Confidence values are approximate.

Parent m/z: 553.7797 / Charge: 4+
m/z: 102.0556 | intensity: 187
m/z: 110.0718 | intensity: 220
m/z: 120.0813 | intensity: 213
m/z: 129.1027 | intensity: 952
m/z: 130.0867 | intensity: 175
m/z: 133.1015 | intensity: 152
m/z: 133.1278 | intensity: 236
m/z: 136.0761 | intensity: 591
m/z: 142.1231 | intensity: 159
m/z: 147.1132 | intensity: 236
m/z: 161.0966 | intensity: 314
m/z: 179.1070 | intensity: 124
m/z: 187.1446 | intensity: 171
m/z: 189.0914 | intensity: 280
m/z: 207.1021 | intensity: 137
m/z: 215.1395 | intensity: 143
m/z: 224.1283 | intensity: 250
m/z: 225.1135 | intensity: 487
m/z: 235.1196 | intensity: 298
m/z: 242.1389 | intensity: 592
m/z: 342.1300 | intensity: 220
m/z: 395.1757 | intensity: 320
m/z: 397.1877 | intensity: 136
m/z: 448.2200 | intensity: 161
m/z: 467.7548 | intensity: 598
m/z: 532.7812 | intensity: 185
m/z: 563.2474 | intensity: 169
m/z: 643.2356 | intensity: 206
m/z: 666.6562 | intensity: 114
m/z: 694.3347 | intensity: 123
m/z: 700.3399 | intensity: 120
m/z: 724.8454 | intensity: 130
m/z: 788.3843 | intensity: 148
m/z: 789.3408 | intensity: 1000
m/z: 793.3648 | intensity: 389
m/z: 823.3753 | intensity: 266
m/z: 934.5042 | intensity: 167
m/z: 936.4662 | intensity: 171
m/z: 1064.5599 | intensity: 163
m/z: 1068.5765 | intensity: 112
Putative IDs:
- LTGYSHEIYVDPEREIYK	60%
Observed mass: 2211.090 Da
Peak labels: immonium E 102.0556; immonium H 110.0718; y1-H2O 129.1027; y1-NH3 130.0867; immonium Y 136.0761; y1 147.1132; a2 187.1446; b2 215.1395; int. DPE 342.1300; y7²⁺ 467.7548; y16³⁺ 666.6562; y17³⁺ 700.3399; y7 934.5042

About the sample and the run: The sample was prepared from Homo sapiens. Sample details: material: cultured cells; method: SILAC triplex (light, medium, heavy), Q Exactive HCD DDA; mixed cell types: embryonic stem cells, embryonic stem cell-derived MSC, bone marrow-derived MSC; extract: nuclear protein fraction; fraction: 3. Enzyme: trypsin. The method of fragmentation was HCD.